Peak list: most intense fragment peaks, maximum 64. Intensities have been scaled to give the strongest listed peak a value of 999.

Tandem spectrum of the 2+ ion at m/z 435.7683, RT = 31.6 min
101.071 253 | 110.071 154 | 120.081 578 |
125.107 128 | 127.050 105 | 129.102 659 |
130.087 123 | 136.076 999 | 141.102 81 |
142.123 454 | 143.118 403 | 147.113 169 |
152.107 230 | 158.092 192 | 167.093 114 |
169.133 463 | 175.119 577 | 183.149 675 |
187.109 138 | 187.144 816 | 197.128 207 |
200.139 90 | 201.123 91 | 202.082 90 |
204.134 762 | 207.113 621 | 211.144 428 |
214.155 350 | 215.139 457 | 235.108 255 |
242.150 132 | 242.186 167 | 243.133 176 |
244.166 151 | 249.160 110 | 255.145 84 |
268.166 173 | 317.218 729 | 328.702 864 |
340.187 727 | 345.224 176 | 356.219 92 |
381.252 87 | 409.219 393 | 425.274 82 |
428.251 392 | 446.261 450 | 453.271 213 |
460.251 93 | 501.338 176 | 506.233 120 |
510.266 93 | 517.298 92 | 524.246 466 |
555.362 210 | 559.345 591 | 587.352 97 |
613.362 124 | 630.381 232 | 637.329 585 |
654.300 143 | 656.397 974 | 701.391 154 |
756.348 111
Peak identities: 129.10 [y1-H2O], 130.09 [y1-NH3], 147.11 [y1], 187.14 [a2], 197.13 [b2-H2O], 215.14 [b2], 242.19 [y2-H2O], 328.70 [y5(2+)], 425.27 [b4], 428.25 [y3-H2O], 446.26 [y3], 559.35 [y4], 656.40 [y5]
Peptide: LTPLE[Carbamidomethyl]LK (confidence 25%)

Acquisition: Taxonomy: Equus caballus. Digestion protease: trypsin. The instrument in this experiment was Q Exactive HF; ions were fragmented by HCD.